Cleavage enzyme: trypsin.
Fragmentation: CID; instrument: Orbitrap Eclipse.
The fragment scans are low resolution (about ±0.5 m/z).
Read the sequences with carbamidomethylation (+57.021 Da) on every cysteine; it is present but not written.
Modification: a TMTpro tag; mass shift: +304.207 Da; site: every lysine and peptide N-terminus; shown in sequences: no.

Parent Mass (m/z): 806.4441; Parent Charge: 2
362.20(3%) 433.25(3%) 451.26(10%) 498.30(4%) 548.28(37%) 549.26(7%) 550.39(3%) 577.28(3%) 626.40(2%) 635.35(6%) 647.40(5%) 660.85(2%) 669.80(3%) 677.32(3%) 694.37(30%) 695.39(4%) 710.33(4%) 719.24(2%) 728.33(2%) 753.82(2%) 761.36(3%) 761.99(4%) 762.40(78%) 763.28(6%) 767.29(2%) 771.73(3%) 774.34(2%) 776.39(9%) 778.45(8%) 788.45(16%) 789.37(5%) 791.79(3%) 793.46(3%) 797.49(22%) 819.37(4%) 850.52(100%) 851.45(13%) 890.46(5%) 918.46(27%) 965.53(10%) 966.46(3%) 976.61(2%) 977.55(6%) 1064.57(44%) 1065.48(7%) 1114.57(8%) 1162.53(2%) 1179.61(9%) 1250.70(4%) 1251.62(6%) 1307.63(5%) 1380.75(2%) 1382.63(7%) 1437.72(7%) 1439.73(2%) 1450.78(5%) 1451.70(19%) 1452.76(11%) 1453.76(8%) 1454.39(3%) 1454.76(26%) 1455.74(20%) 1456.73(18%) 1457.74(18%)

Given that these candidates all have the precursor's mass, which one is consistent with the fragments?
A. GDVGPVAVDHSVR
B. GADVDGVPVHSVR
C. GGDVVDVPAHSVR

B
Counting the matched b and y ions gives 9 for A, 21 for B and 9 for C.

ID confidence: very high
Peak annotations:
y8 850.52
b5 762.40
y10 1064.57
b3 548.28
y6 694.37
b7 918.46
parent-H2O++ 797.49
y8 isotope 851.45
y9 965.53
y11 1179.61
y7-NH3 776.39
b9 1114.57
b3 isotope 549.26
b12 1437.72
y10 isotope 1065.48
b10 1251.62
b5 isotope 763.28
b4 647.40
a7 890.46
b6 819.37
y6 isotope 695.39
y12 1250.70
y4 498.30
b2 433.25
y9 isotope 966.46
y7 793.46
b1 362.20
y6-NH3 677.32
y11-NH3 1162.53